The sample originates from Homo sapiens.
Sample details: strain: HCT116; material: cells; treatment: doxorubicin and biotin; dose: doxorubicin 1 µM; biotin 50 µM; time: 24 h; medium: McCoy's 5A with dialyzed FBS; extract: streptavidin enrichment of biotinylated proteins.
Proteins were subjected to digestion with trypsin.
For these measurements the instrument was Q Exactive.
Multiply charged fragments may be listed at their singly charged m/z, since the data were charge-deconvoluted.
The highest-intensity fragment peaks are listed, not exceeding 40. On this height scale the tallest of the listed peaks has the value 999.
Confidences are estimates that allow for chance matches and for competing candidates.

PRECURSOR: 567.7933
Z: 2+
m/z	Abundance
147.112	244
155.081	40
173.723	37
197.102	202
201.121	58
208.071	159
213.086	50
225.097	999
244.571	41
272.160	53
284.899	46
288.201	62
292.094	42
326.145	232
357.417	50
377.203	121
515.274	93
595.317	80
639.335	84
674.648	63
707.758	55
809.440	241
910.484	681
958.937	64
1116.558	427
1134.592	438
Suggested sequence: SHTAVVYTEK (confidence 99%)
PTMs: none
Chemical formula: C50H79N13O17
Calculated monoisotopic mass: 1133.5717 Da
Error: +0.3 ppm
Share of listed intensity explained: 65%
Bond coverage: 6 of 9
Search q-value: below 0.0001
Taxon: Homo sapiens
Measured neutral mass: 1133.572 Da
Specificity: one end was not made by the enzyme
Residues whose order the peaks leave open: S1-H2, A4-V5, T8-E9
Matched peaks:
- y1, 147.112
- y3, 377.203
- y5, 639.335
- y7, 809.440
- y8, 910.484
- b2, 225.097
- b3, 326.145
- b6, 595.317
- y9-H2O++, 515.274
- a2, 197.102
- internal TAV, 272.160